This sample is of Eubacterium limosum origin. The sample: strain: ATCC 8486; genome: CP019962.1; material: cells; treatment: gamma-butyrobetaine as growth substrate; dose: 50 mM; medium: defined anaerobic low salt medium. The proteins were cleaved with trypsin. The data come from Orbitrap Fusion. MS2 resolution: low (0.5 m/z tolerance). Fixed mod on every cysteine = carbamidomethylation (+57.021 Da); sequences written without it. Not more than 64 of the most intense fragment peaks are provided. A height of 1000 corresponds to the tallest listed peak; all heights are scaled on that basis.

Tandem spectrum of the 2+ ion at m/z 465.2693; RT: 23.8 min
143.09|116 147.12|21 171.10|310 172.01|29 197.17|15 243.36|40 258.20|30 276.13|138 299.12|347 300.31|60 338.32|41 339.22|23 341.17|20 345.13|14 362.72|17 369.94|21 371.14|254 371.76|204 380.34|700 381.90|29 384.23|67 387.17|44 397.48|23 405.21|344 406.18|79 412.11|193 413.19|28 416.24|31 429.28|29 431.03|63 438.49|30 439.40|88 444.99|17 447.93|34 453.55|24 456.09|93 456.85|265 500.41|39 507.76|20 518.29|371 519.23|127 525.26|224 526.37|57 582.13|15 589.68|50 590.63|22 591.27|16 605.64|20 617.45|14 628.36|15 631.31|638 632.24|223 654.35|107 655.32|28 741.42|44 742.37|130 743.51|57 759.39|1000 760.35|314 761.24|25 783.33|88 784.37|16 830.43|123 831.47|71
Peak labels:
| m/z | ion |
|---|---|
| 759.39 | y6 |
| 380.34 | y6²⁺ |
| 631.31 | y5 |
| 518.29 | y4 |
| 299.12 | b3 |
| 405.21 | y3 |
| 760.35 | y6 isotope |
| 171.10 | b2 |
| 371.14 | y6-H2O²⁺ |
| 525.26 | b5 |
| 632.24 | y5 isotope |
| 412.11 | b4 |
| 276.13 | y2 |
| 742.37 | y6-NH3 |
| 519.23 | y4 isotope |
| 830.43 | y7 |
| 143.09 | a2 |
| 654.35 | b6 |
| 456.09 | precursor-H2O²⁺ |
| 783.33 | b7 |
| 406.18 | y3 isotope |
| 831.47 | y7 isotope |
| 384.23 | a4 |
| 526.37 | b5 isotope |
| 743.51 | y6-NH3 isotope |
| 741.42 | y6-H2O |
| 387.17 | y3-H2O |
| 258.20 | y2-H2O |
| 413.19 | b4 isotope |
| 655.32 | b6 isotope |
| 147.12 | y1 |
| 784.37 | b7 isotope |
Possible sequences: {"VAQILEEK": "99%"}
PTMs: none; Chemical formula: C41H72N10O14; Precursor error: +1.2 ppm; Matched intensity: 83%; Bonds covered: 7 of 7; Neutral mass: 928.524 Da; Order not shown by the fragments: none